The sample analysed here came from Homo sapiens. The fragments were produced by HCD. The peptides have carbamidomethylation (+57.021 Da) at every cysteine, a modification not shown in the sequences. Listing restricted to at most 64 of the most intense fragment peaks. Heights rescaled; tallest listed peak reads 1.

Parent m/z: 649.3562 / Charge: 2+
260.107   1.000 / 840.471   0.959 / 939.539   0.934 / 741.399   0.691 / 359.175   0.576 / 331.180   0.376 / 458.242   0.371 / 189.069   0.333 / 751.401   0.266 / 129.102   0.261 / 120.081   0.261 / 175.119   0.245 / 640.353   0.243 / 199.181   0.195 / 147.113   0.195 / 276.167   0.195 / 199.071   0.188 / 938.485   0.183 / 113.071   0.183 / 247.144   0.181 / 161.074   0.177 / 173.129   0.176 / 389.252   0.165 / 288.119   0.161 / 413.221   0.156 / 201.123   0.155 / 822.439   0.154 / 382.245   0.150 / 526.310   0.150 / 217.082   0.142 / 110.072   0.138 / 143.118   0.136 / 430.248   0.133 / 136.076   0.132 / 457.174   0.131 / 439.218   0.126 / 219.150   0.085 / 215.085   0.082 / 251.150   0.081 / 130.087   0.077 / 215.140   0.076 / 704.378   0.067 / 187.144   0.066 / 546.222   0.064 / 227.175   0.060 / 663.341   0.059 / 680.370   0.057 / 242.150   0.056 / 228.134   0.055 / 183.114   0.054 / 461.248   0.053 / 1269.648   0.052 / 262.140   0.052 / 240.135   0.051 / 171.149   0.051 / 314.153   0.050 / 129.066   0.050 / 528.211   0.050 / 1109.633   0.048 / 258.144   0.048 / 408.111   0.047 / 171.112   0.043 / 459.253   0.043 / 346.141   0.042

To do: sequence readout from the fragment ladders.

A precursor at m/z 649.3562 with charge 2+ means a neutral mass of 1296.698 Da.

The y series goes from the C-terminus, and its starting value is water plus a proton (19.018):
y1 175.119: +156.101 = R
y2 276.167: +101.048 = T
y3 389.252: +113.085 = L/I
y4 526.310: +137.058 = H
y5 640.353: +114.043 = N
y6 741.399: +101.046 = T
y7 840.471: +99.072 = V
y8 939.539: +99.068 = V
What remains between the final y ion and the whole peptide (MH+)? 358.17 = an unresolved gap

b ladder, read from the N-terminal end, beginning with a proton (1.007):
b2 189.069: +188.062 = a gap, perhaps G + M, or S + T
b3 260.107: +71.038 = A
b4 359.175: +99.068 = V
b5 458.242: +99.067 = V

The steps fix [188.062 Da]AVVVTNHLTR, where a mass stands for residues that they leave open. L stands for leucine or isoleucine, which have the same mass.

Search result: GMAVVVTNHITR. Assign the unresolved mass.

GM accounts for the 188.062 gap (calc. 188.062).
The peptide's calculated mass is 1296.697 Da.

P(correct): 0.99
What each peak is: 260.107 is b3 | 840.471 is y7 | 939.539 is y8 | 741.399 is y6 | 359.175 is b4 | 331.180 is a4 | 458.242 is b5 | 189.069 is b2 | 175.119 is y1 | 640.353 is y5 | 276.167 is y2 | 161.074 is a2 | 173.129 is VT-CO internal | 389.252 is y3 | 201.123 is VT internal | 526.310 is y4 | 110.072 is immonium H | 143.118 is AV-CO internal | 430.248 is a5 | 251.150 is HI internal | 215.140 is IT internal | 187.144 is IT-CO internal | 183.114 is VT-H2O internal | 171.112 is AV internal